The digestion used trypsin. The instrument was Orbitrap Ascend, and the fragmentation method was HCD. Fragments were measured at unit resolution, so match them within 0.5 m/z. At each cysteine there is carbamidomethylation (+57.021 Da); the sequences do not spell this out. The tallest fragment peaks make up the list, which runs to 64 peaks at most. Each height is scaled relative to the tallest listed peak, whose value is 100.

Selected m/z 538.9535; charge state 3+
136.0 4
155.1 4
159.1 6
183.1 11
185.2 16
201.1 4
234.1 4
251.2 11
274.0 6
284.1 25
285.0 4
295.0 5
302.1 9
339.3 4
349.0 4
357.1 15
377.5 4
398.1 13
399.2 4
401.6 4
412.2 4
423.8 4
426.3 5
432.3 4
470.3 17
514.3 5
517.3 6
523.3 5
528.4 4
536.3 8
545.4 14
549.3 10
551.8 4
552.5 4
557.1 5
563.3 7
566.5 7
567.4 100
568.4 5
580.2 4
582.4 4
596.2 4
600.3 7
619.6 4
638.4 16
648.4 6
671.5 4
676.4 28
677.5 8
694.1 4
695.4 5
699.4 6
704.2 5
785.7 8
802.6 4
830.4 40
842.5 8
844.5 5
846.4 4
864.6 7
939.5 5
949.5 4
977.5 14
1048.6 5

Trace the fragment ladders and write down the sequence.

In neutral form, the 3+ precursor at m/z 538.9535 has a mass of 1613.839 Da.

The y-ion series, read from the C-terminus, with a start of 19.018 (water plus a proton):
y? 185.2: +166.2 = residues not identified by this step
y? 357.1: +171.9 = maybe A + T, or D + G; order not shown
y? 470.3: +113.2 = L/I
y? 567.4: +97.1 = P
y? 638.4: +71.0 = A
y? 785.7: +147.3 = F
y? 842.5: +56.8 = G
y? 939.5: +97.0 = P
Delta mass, final y ion to intact peptide (MH+): 675.3 = residues not identified by this step

Here is the b series, read from the N-terminus and starting from a proton (1.007):
b2 251.2: +250.2 = maybe H + L/I, or S + Y; order not shown
b3 398.1: +146.9 = F
b4 545.4: +147.3 = F
b5 676.4: +131.0 = M
b7 830.4: +154.0 = maybe G + P; order not shown
b8 977.5: +147.1 = F
b9 1048.6: +71.1 = A

The steps fix {250.2}FFMPGFAPL{171.9}{166.2}, where a mass stands for residues that they leave open. L stands for leucine or isoleucine, which have the same mass.

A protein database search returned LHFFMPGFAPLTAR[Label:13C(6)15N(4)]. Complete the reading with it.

LH weighs 250.143, for the gap of 250.2.
TA weighs 172.085, for the gap of 171.9.
R[Label:13C(6)15N(4)] weighs 166.109, for the gap of 166.2.
Calculated mass 1613.842 Da; observed 1613.839 Da.

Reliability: very strong
Marked peaks: 185.2: y_1, 357.1: y_3, 470.3: y_4, 567.4: y_5, 284.1: y_5^2+, 638.4: y_6, 785.7: y_7, 842.5: y_8, 939.5: y_9, 251.2: b_2, 398.1: b_3, 545.4: b_4, 676.4: b_5, 830.4: b_7, 977.5: b_8, 1048.6: b_9, 549.3: y_5-H2O, 648.4: a_5, 399.2: b_3 isotope, 568.4: y_5 isotope, 677.5: b_5 isotope